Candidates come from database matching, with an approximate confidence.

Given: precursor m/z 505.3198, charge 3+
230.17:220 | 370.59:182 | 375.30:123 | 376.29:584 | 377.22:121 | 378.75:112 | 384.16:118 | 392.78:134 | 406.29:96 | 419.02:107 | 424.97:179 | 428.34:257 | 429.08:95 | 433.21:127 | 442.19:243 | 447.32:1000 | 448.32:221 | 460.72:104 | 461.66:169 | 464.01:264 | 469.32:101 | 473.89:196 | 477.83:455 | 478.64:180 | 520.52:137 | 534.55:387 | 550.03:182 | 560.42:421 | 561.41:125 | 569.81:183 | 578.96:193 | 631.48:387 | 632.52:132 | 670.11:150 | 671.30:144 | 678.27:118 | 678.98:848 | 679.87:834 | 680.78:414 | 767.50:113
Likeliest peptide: (tmt)-ERPATVALAK(tmt)
Confidence in the match: very high
Modified residues: a TMT 6/10/11-plex tag on the N-terminus and a TMT 6/10/11-plex tag on K10
Formula: C62[13C]8H122N16[15N]2O18
Calculated monoisotopic mass: 1512.9394 Da
Precursor mass error: -1.2 ppm
Matched intensity: 41%
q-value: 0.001
Order not shown by the fragments: E1-T5
Identified fragments: y_2 (447.32), y_1 (376.29), b_7++ (477.83), y_3 (560.42), y_4 (631.48), b_8++ (534.55), b_6++ (442.19), y_2 M+1 (448.32), b_5++ (392.78), y_4 M+1 (632.52), y_3 M+1 (561.41), y_1 M+1 (377.22)

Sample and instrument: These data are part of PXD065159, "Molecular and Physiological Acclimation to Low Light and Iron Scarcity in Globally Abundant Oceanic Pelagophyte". Sample origin: Pelagomonas calceolata. Sample details: strain: CCMP1756; material: cells; medium: Aquil synthetic seawater; mixed conditions: iron replete, deplete and resupply at high and low light, day and night, plus pooled reference; fraction: 10. Protease for the digest: trypsin. MS2 spectra: CID, acquired on LTQ Orbitrap Velos. The fragment scans are low resolution (about ±0.5 m/z).